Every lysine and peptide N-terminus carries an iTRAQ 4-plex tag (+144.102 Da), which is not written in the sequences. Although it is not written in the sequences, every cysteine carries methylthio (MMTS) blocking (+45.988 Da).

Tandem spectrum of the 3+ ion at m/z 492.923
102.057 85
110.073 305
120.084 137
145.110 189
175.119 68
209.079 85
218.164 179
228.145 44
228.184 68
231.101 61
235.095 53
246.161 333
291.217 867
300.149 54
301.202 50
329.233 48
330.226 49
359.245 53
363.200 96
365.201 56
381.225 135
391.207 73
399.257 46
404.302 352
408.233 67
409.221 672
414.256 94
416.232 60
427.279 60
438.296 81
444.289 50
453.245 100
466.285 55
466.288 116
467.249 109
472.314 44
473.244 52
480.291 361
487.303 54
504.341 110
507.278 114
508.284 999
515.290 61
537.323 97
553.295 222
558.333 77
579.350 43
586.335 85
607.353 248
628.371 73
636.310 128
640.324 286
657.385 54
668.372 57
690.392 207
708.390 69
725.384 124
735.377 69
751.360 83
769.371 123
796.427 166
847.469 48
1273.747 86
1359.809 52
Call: TYVVTESCIK
Confidence: very strong, 99%
Formula: C59[13C]6H109N13[15N]2O19S2 | Intensity explained: 58% | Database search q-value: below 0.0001
Peak labels: y1 291.217, y2 404.302, y3 553.295, y4 640.324, y5 769.371, b1 246.161, b2 409.221, b3 508.284, b4 607.353, y5-H2O 751.360, b2-H2O 391.207, b5-H2O 690.392, a1 218.164, a2 381.225, a3 480.291, tag ion 145.110

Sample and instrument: The analysed material came from Acidithiobacillus ferrooxidans ATCC 53993. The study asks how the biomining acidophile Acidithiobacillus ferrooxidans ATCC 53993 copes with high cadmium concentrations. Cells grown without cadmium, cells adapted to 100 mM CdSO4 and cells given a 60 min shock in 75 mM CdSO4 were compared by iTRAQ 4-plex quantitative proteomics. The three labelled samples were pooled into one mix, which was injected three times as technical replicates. The sample: strain: ATCC 53993; material: cells; itraq mix: control (114), adapted to 100 mM CdSO4 (115), 60 min shock in 75 mM CdSO4 (116). Proteins were subjected to digestion with trypsin. Instrument of acquisition: TripleTOF 5600.